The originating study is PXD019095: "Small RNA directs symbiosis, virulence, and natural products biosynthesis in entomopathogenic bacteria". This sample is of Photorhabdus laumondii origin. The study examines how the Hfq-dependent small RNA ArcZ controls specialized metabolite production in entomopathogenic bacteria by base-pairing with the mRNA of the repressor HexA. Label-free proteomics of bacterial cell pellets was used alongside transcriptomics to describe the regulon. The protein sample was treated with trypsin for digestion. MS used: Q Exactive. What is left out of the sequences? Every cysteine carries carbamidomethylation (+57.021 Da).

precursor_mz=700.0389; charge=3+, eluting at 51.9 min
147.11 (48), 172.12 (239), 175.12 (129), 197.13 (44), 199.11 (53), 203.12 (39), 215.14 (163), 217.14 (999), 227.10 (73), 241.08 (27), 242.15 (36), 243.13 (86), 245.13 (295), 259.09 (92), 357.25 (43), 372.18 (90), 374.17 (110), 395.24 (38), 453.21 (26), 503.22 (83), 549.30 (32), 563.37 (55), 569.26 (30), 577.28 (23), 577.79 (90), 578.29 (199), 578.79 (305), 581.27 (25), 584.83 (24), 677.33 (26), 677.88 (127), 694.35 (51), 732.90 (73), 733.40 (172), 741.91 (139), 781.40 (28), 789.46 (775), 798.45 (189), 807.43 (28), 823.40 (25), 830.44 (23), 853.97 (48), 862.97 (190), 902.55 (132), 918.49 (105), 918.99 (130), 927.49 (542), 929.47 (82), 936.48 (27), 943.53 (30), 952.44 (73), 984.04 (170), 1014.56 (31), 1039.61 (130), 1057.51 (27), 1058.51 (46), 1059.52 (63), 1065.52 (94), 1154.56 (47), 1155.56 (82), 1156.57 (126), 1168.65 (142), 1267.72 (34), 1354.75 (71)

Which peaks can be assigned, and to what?
y1 (175.12); PE-28 internal (199.11); LE-28 internal (215.14); a2 (217.14); PE internal (227.10); EE-18 internal (241.08); IQ internal (242.15); LE internal (243.13); b2 (245.13); EE internal (259.09); LEE internal (372.18); b3 (374.17); y6^2+ (395.24); SVEH internal (453.21); b4 (503.22); y4 (563.37); y9^2+ (584.83); y11^2+ (677.88); y12-18^2+ (732.90); y12-17^2+ (733.40); y12^2+ (741.91); y6 (789.46); y13^2+ (798.45); y14-18^2+ (853.97); y14^2+ (862.97); y7 (902.55); y15-18^2+ (918.49); y15-17^2+ (918.99); y15^2+ (927.49); y16^2+ (984.04); y8 (1039.61); y9 (1168.65); y10 (1267.72); y11 (1354.75)

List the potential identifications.
#1 MLEEIQSVEHIPEFIKR | 99%

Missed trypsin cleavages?
Yes; the enzyme missed 1, after K16.